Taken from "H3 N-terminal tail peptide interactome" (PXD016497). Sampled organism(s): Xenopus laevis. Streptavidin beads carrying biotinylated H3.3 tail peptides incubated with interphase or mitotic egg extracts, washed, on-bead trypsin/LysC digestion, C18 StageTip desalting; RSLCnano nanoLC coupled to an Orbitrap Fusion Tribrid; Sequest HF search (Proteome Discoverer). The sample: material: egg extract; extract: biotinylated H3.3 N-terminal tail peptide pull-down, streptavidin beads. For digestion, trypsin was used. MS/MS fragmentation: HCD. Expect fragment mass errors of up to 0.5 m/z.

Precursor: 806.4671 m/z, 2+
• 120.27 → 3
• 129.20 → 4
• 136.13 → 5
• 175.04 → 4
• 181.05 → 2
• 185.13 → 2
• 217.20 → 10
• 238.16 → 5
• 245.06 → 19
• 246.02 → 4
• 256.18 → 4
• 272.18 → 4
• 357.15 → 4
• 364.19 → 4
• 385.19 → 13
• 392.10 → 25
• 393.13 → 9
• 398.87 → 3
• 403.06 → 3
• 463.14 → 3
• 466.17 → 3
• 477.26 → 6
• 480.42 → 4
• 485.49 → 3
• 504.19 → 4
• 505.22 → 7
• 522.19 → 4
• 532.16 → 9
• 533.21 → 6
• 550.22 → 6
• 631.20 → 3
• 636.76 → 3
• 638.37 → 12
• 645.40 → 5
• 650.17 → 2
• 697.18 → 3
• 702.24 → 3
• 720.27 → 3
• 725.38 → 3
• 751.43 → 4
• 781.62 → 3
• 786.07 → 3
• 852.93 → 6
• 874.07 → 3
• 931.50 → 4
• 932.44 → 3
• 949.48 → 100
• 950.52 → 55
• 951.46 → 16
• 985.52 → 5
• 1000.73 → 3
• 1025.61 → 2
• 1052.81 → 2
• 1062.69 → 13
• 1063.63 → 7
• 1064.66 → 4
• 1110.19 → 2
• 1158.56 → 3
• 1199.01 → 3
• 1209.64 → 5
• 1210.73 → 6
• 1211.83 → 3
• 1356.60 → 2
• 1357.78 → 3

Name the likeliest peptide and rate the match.
SAPFFIPTLPGLVPR, confident

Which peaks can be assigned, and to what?
y1 175.04; b3-H2O 238.16; b3 256.18; y2 272.18; b4-H2O 385.19; b4 403.06; a5 522.19; b5-H2O 532.16; b5 550.22; y6 638.37; b6-H2O 645.40; y7 751.43; y9-H2O 931.50; y9 949.48; y9 13C 950.52; y10 1062.69; y10 13C 1063.63; y11 1209.64

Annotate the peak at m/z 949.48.
What appears at m/z 949.48 is y9, namely the last 9 residues (PTLPGLVPR), charge 1+.

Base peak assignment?
The ion at m/z 949.48 is y9, corresponding to the last 9 residues (PTLPGLVPR), charge 1+.

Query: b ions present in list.
b3, b4 and b5.